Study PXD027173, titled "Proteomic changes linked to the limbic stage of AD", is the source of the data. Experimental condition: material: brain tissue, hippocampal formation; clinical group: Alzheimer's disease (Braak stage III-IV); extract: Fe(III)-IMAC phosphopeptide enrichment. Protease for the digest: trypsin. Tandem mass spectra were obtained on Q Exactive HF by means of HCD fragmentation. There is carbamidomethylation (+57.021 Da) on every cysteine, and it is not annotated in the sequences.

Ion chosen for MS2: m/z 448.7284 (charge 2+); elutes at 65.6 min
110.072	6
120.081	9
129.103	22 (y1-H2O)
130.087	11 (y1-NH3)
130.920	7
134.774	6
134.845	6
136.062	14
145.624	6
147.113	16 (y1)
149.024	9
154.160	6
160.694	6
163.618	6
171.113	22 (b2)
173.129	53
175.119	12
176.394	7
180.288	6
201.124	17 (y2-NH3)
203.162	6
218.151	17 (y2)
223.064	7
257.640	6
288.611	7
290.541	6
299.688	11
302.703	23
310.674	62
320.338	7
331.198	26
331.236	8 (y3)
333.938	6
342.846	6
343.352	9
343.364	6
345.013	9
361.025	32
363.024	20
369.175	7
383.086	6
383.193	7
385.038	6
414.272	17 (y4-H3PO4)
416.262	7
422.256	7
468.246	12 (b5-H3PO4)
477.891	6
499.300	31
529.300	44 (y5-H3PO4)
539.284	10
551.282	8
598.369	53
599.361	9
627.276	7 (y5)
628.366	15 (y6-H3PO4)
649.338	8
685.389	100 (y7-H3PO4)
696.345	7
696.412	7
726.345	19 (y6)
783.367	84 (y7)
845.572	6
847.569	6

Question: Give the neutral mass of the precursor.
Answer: M = (m/z − 1.00728) × 2 = 895.442 Da.

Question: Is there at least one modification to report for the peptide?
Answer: Yes - phosphorylation on T5.

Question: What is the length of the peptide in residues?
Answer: Length: 8 residues.

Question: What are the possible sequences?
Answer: LGVDT[+79.9663]IAK [confident, 99%]

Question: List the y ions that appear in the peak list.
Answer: y1, y2, y3, y5, y6 and y7.

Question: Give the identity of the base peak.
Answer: It is y7-H3PO4 at m/z 685.389: the last 7 residues (GVDTIAK), charge 1+ after loss of phosphoric acid.